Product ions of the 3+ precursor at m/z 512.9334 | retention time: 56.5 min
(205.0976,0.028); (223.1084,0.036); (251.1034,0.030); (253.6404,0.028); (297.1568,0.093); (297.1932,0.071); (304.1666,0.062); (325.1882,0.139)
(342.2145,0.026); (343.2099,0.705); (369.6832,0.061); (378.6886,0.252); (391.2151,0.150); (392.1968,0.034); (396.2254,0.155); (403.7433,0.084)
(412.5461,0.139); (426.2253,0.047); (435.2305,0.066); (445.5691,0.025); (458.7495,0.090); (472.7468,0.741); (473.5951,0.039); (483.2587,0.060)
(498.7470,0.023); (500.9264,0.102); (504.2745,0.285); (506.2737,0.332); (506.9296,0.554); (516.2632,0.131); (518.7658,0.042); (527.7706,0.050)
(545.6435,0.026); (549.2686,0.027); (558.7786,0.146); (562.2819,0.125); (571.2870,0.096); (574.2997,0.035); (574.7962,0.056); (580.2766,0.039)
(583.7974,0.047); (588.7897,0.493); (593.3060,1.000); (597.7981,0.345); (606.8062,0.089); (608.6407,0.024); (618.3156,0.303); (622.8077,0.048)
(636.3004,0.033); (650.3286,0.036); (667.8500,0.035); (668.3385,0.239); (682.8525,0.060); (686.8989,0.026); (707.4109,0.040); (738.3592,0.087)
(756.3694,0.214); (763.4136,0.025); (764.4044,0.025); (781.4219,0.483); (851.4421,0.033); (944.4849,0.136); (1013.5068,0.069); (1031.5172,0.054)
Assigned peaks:
| m/z | ion |
|---|---|
| 593.3060 | y5 |
| 343.2099 | y3 |
| 506.9296 | precursor-H2O+++ |
| 781.4219 | b9 |
| 597.7981 | y11-H2O++ |
| 506.2737 | y4 |
| 378.6886 | y6++ |
| 668.3385 | b8 |
| 756.3694 | y6 |
| 396.2254 | b5 |
| 325.1882 | b4 |
| 944.4849 | b10 |
| 562.2819 | y10-H2O++ |
| 571.2870 | y10++ |
| 297.1568 | y5++ |
| 606.8062 | y11++ |
| 738.3592 | y6-H2O |
| 297.1932 | a4 |
| 1013.5068 | b11-H2O |
| 435.2305 | y7++ |
| 369.6832 | y6-H2O++ |
| 682.8525 | y13-H2O++ |
| 483.2587 | b6 |
| 1031.5172 | b11 |
| 527.7706 | y9++ |
| 426.2253 | y7-H2O++ |
| 518.7658 | y9-H2O++ |
| 650.3286 | b8-H2O |
| 223.1084 | internal YS-CO |
| 851.4421 | y7-H2O |
| 251.1034 | internal YS |
| 253.6404 | y4++ |
| 763.4136 | b9-H2O |
Sequences that fit:
#1 GPGLASGQLYSYPAR | firm, 99%
Modified residues: none
Calculated monoisotopic mass: 1535.7732 Da
Precursor mass error: +3.3 ppm
Cleavages seen: 8 of 14
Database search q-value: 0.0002
Protein match: Zinc finger protein ubi-d4 (Dpf2, Q61103)
Location: 63-77
Protein's organism: Mus musculus
Observed mass: 1535.778 Da

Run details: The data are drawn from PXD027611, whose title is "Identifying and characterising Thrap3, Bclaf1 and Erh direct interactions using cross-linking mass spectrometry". In terms of species, the sample is from Mus musculus. The sample: strain: mouse embryonic stem cells; material: nuclear extract; treatment: DSSO cross-linking; extract: anti-ARID1A immunoprecipitation, high-pH reversed-phase fractionated. Cleaved with trypsin. Instrument: Orbitrap Fusion Lumos; fragmentation: CID.